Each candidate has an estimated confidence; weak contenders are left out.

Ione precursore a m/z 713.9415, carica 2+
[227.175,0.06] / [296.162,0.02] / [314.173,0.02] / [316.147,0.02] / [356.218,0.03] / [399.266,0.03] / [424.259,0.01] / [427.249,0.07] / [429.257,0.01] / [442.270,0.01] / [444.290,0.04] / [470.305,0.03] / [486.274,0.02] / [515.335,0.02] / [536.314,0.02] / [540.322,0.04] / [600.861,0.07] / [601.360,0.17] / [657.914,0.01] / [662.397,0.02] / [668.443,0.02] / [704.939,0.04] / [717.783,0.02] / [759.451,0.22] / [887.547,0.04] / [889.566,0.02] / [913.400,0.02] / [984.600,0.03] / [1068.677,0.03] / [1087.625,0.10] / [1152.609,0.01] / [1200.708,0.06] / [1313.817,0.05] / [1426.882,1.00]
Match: ILIEAKPFALGVR
How sure: very strong, 99%
Modifications: none
Chemical formula: C68H115N17O16
Monoisotopic mass: 1425.8708 Da
Bond coverage: 7 of 12
Measured neutral mass: 1425.868 Da
Peak labels: 1426.88 = prec | 759.45 = y7 | 1087.63 = y10 | 600.86 = y11++ | 1200.71 = y11 | 227.18 = b2 | 704.94 = prec-H2O++ | 444.29 = y4 | 887.55 = y8 | 540.32 = b10-NH3++ | 356.22 = int. LIE | 662.40 = y6 | 314.17 = int. IEA | 486.27 = int. PFALG | 296.16 = int. IEA-H2O | 515.34 = y5 | 668.44 = b6

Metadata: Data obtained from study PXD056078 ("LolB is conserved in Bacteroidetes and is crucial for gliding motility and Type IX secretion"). The origin of the sample is Flavobacterium johnsoniae. The sample was digested using trypsin. Acquisition was done on timsTOF Pro.